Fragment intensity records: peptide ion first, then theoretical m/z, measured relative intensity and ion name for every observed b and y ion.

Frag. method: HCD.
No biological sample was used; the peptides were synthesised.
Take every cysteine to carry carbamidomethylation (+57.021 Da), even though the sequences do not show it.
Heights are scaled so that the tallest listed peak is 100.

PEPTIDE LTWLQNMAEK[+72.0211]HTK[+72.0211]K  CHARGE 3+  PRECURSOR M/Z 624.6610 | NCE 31
147.11 30 y1
215.14 70 b2
293.17 4 y4(2+)
347.23 19 y2
393.23 3 y5(2+)
401.22 20 b3
448.28 30 y3
457.75 1 y6(2+)
558.79 9 y8(2+)
585.34 63 y4
615.81 46 y9(2+)
642.36 7 b5
644.32 2 b10(2+)
679.84 37 y10(2+)
736.38 100 y11(2+)
763.38 16 b12(2+)
785.45 37 y5
829.42 98 y12(2+)
914.49 42 y6
985.53 36 y7
1116.57 19 y8
1230.61 45 y9
1358.67 22 y10
1471.76 2 y11

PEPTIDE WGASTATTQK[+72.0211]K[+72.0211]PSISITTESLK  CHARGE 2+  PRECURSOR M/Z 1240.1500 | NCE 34
147.11 6 y1
244.11 7 b2
260.20 4 y2
315.15 14 b3
347.23 12 y3
476.27 6 y4
574.26 3 b6
577.32 14 y5
675.31 3 b7
678.37 27 y6
791.45 7 y7
878.48 28 y8
991.57 5 y9
1078.60 6 y10
1104.53 3 b10
1175.65 100 y11
1375.77 25 y12
1575.88 12 y13
1804.99 4 y15

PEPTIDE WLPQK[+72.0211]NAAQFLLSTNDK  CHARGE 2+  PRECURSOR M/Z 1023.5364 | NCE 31
147.11 3 y1
262.14 3 y2
300.17 8 b2
376.18 5 y3
477.23 7 y4
525.28 2 b4
564.26 17 y5
604.32 1 y11(2+)
677.35 11 y6
685.37 1 b11(2+)
725.40 3 b5
761.40 2 y13(2+)
790.43 7 y7
825.43 1 y14(2+)
839.44 1 b6
873.95 100 y15(2+)
910.48 1 b7
930.50 3 y16(2+)
937.50 10 y8
981.52 1 b8
1065.56 4 y9
1109.57 1 b9
1136.59 9 y10
1207.63 8 y11
1256.64 1 b10
1321.67 10 y12
1369.73 1 b11
1482.81 1 b12
1521.79 11 y13
1649.85 2 y14
1746.90 6 y15

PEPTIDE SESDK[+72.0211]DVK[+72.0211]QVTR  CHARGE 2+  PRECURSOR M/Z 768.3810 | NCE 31
175.12 55 y1
217.08 63 b2
276.17 46 y2
304.11 11 b3
375.24 30 y3
419.14 7 b4
503.29 64 y4
559.31 14 y8(2+)
581.27 2 b9(2+)
616.83 4 y9(2+)
703.41 77 y5
734.28 2 b6
802.48 37 y6
833.35 7 b7
917.51 100 y7
1033.47 2 b8
1117.62 23 y8
1232.65 9 y9
1319.68 41 y10
1448.72 1 y11

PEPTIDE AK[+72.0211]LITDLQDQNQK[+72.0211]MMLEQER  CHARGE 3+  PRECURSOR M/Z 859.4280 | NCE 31
175.12 54 y1
272.16 99 b2
304.16 15 y2
385.24 97 b3
403.20 1 y6(2+)
414.25 3 b7(2+)
432.22 43 y3
498.33 31 b4
561.26 54 y4
599.38 17 b5
632.80 4 y9(2+)
674.35 50 y5
714.40 24 b6
720.87 1 b12(2+)
753.86 6 y11(2+)
805.39 58 y6
827.49 21 b7
936.43 100 y7
955.55 4 b8
989.45 1 y15(2+)
1136.54 38 y8
1198.63 2 b10
1264.60 25 y9
1378.65 12 y10
1440.73 12 b12
1621.73 3 y12

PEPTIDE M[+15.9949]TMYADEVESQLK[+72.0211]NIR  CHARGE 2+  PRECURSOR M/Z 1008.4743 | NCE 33
175.12 42 y1
249.09 100 b2
288.20 12 y2
380.13 54 b3
402.25 27 y3
543.19 10 b4
602.36 25 y4
715.45 22 y5
729.26 7 b6
737.38 7 y12(2+)
843.50 13 y6
930.54 65 y7
1059.58 86 y8
1158.65 52 y9
1287.69 41 y10
1402.72 69 y11
1473.75 69 y12
1636.82 61 y13
1767.86 10 y14

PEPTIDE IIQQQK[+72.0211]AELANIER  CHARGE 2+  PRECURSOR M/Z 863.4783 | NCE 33
175.12 23 y1
227.18 19 b2
304.16 15 y2
355.23 17 b3
417.25 9 y3
483.29 8 b4
531.29 22 y4
558.31 1 y9(2+)
602.33 36 y5
611.35 5 b5
622.34 3 y10(2+)
715.41 40 y6
750.39 2 y12(2+)
811.47 3 b6
844.45 51 y7
915.49 100 y8
1011.55 3 b8
1115.61 80 y9
1243.66 55 y10
1371.72 52 y11
1499.78 20 y12

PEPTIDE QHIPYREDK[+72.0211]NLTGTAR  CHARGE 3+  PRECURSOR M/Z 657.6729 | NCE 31
175.12 17 y1
246.16 1 y2
266.12 12 b2
309.68 1 y6(2+)
320.17 1 b5(2+)
379.21 9 b3
404.23 9 y4
462.74 6 b7(2+)
505.27 8 y5
520.25 2 b8(2+)
618.36 3 y6
666.85 3 y11(2+)
677.33 5 b10(2+)
732.40 3 y7
748.38 3 y12(2+)
796.90 100 y13(2+)
853.45 28 y14(2+)
863.43 2 b14(2+)
932.52 6 y8
1039.50 1 b8
1047.54 1 y9
1239.61 1 b9